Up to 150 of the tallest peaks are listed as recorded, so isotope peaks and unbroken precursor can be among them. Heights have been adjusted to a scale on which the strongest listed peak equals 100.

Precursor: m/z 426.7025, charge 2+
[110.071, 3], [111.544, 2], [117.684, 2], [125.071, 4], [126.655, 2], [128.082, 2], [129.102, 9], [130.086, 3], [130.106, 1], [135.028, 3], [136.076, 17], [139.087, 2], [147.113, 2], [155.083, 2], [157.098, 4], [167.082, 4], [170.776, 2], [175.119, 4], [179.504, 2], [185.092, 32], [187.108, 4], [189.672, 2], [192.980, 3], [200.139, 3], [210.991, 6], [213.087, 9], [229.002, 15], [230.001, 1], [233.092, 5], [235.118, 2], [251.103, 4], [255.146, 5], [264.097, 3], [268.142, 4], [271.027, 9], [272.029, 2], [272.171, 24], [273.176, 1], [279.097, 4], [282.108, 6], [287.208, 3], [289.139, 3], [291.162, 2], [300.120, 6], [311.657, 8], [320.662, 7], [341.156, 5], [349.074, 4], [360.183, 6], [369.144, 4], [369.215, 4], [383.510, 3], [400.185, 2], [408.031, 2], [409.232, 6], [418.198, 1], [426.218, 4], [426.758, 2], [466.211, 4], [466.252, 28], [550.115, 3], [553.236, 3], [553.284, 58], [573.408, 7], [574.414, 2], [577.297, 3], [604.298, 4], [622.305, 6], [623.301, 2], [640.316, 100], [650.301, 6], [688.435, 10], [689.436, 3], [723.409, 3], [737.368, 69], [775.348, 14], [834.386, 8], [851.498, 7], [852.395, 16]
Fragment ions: 110.07 is imm(H), 175.12 is y1, 185.09 is a2, 213.09 is b2, 235.12 is HP internal, 255.15 is y2-NH3, 268.14 is y5-H2O^2, 272.17 is y2, 273.18 is y2+i, 282.11 is b3-H2O, 300.12 is b3, 311.66 is y6-H2O^2, 320.66 is y6^2, 360.18 is y7-H2O^2, 369.14 is b4-H2O, 409.23 is y3, 466.25 is y4, 553.28 is y5, 622.31 is y6-H2O, 640.32 is y6, 737.37 is y7, 852.40 is p
Matches:
1. DPSSGHPR (confident)
Mods: none | Chemical formula: C34H53N13O13 | Calculated monoisotopic mass: 851.3886 Da | Precursor mass error: +2.2 ppm | Explained intensity: 63% | Bond coverage: 7 of 7 | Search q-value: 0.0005 | Source protein: Cilia- and flagella-associated protein 97 (CFAP97, Q9P2B7) | Observed mass: 851.390 Da | Residues the ladder does not order: none

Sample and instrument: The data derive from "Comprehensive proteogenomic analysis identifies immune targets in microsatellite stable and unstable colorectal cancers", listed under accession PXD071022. Source organism: Homo sapiens. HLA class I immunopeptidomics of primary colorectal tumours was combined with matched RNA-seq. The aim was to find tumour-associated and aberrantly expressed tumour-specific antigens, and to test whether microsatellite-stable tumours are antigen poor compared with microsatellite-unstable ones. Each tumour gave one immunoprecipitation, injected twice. Recorded for this sample: material: primary tumor tissue (colon); clinical group: gastrointestinal stromal tumor; extract: HLA class I peptides (W6/32 immunoprecipitation). The peptides were measured without protease digestion. The data come from Orbitrap Ascend.